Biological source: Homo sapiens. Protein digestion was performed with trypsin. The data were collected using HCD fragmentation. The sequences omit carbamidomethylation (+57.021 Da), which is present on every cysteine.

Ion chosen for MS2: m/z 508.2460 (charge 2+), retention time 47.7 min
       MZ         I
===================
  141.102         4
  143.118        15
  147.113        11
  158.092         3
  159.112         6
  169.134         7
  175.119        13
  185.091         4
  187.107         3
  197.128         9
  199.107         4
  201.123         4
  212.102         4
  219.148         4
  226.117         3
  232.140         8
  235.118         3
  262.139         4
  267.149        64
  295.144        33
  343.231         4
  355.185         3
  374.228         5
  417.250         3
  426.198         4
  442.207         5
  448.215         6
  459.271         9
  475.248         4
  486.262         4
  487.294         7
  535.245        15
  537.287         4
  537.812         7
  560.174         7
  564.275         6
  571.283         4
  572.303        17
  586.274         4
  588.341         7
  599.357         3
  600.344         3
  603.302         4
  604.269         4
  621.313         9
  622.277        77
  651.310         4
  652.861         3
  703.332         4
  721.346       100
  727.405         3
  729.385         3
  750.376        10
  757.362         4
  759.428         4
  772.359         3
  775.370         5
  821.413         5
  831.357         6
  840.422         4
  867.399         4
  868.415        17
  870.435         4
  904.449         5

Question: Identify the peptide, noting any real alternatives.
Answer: FFVSSSQ(+0.98)GR
Confidence: 99%

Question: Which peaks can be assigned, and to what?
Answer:
m/z 158.092: y1-NH3
m/z 159.112: int(VS-CO)
m/z 175.119: y1
m/z 187.107: int(VS)
m/z 232.140: y2
m/z 267.149: a2
m/z 295.144: b2
m/z 426.198: y8-NH3++
m/z 448.215: y4
m/z 535.245: y5
m/z 604.269: y6-H2O
m/z 622.277: y6
m/z 703.332: y7-H2O
m/z 721.346: y7
m/z 868.415: y8

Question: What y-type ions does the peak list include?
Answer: y1, y2, y4, y5, y6, y7 and y8.

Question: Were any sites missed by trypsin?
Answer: No, none.

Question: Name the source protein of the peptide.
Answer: Basigin (BSG, P35613), residues 274 to 282.

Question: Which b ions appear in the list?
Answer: b2.